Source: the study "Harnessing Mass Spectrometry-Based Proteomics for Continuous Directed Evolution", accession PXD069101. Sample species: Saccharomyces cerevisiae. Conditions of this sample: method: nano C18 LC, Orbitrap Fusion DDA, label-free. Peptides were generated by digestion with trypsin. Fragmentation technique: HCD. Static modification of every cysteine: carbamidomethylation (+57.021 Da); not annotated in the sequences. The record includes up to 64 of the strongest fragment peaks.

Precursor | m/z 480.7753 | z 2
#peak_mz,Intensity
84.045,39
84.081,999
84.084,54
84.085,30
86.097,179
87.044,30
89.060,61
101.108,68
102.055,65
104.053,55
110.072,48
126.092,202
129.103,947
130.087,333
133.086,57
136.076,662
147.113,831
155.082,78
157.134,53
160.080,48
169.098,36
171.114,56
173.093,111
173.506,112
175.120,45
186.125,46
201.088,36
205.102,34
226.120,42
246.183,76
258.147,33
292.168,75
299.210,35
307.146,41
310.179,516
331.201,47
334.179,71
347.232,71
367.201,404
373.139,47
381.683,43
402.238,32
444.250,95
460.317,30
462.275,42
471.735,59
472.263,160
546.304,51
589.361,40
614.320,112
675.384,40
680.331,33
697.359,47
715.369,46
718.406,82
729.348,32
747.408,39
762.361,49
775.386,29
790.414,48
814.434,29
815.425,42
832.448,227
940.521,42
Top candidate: KNEELTVK, probability 0.99
Modifications: none
Formula: C41H73N11O15
Monoisotopic mass: 959.5288 Da
Precursor mass error: +7.6 ppm
Backbone bonds with an ion: 7 of 7
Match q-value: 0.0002
Taxon: Saccharomyces cerevisiae
Observed mass: 959.536 Da
Order not fixed by the main ion series: none
Peak labels:
| m/z | ion |
|---|---|
| 147.113 | y1 |
| 246.183 | y2 |
| 347.232 | y3 |
| 460.317 | y4 |
| 589.361 | y5 |
| 718.406 | y6 |
| 832.448 | y7 |
| 614.320 | b5 |
| 715.369 | b6 |
| 814.434 | b7 |
| 129.103 | y1-H2O |
| 130.087 | y1-NH3 |
| 815.425 | y7-NH3 |
| 226.120 | b2-NH3 |
| 697.359 | b6-H2O |
| 101.108 | a1 |
| 472.263 | precursor-NH3^2 |
| 373.139 | internal-NEE |
| 84.045 | Imm-E-H2O |
| 84.081 | Imm-K-NH3 |
| 86.097 | Imm-L/I |
| 102.055 | Imm-E |